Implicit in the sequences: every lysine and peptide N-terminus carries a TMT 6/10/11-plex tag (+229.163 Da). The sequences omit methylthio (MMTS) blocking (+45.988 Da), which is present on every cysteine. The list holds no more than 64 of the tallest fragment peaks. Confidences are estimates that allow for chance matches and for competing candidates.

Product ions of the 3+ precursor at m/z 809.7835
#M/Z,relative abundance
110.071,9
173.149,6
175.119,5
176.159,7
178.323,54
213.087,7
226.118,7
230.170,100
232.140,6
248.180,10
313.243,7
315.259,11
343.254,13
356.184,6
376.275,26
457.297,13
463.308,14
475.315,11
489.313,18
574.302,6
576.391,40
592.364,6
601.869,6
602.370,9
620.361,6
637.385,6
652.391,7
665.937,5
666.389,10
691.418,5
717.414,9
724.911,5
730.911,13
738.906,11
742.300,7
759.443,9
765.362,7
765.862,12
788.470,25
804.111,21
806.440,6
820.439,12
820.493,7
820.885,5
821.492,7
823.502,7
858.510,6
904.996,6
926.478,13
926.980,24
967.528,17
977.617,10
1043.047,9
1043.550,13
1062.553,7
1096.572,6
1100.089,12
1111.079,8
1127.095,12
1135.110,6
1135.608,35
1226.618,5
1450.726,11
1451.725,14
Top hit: unassigned

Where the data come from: Organism of origin: Mus musculus. Protein cleavage by trypsin. The instrument was Orbitrap Fusion Lumos.